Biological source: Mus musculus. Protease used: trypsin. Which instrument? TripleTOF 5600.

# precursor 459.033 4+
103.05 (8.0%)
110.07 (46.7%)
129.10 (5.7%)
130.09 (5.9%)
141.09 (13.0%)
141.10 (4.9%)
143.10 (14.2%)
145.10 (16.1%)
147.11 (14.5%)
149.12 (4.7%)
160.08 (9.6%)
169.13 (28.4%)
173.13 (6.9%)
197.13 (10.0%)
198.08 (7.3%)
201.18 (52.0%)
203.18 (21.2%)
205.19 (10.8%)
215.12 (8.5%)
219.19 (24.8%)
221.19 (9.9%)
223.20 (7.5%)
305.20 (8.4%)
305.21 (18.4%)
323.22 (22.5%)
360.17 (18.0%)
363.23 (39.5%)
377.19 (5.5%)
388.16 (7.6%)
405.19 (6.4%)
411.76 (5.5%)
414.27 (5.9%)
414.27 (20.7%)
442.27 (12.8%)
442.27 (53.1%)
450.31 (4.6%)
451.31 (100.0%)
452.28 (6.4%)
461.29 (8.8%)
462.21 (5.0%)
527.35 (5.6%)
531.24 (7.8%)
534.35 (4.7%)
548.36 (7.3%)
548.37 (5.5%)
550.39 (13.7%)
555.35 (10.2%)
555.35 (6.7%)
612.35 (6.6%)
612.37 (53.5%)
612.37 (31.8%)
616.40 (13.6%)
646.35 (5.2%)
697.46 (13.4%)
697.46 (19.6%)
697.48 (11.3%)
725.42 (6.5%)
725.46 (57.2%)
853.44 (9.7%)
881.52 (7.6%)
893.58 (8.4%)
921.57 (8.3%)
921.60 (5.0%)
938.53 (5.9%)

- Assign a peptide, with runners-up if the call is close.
  (+304.21)-HLGLPVFNTVK(+304.21) - 99%

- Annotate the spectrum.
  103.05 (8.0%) ?
110.07 (46.7%) Imm-H
129.10 (5.7%) ?
130.09 (5.9%) ?
141.09 (13.0%) ?
141.10 (4.9%) ?
143.10 (14.2%) ?
145.10 (16.1%) ?
147.11 (14.5%) ?
149.12 (4.7%) ?
160.08 (9.6%) ?
169.13 (28.4%) ?
173.13 (6.9%) ?
197.13 (10.0%) ?
198.08 (7.3%) ?
201.18 (52.0%) ?
203.18 (21.2%) ?
205.19 (10.8%) ?
215.12 (8.5%) ?
219.19 (24.8%) ?
221.19 (9.9%) ?
223.20 (7.5%) ?
305.20 (8.4%) ?
305.21 (18.4%) intact tag
323.22 (22.5%) ?
360.17 (18.0%) ?
363.23 (39.5%) b4++
377.19 (5.5%) ?
388.16 (7.6%) ?
405.19 (6.4%) ?
411.76 (5.5%) b5++
414.27 (5.9%) ?
414.27 (20.7%) a1+
442.27 (12.8%) ?
442.27 (53.1%) b1+
450.31 (4.6%) ?
451.31 (100.0%) y1+
452.28 (6.4%) b6-H2O++
461.29 (8.8%) b6++
462.21 (5.0%) ?
527.35 (5.6%) a2+
531.24 (7.8%) ?
534.35 (4.7%) ?
548.36 (7.3%) ?
548.37 (5.5%) ?
550.39 (13.7%) y2+
555.35 (10.2%) ?
555.35 (6.7%) b2+
612.35 (6.6%) ?
612.37 (53.5%) ?
612.37 (31.8%) b3+
616.40 (13.6%) ?
646.35 (5.2%) ?
697.46 (13.4%) a4+
697.46 (19.6%) ?
697.48 (11.3%) ?
725.42 (6.5%) ?
725.46 (57.2%) b4+
853.44 (9.7%) ?
881.52 (7.6%) ?
893.58 (8.4%) a6+
921.57 (8.3%) b6+
921.60 (5.0%) ?
938.53 (5.9%) ?

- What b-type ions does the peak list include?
  b1, b2, b3, b4, b5 and b6.

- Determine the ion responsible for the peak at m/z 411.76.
  m/z: 411.76 | Ion: b5++ | Description: the first 5 residues (HLGLP), charge 2+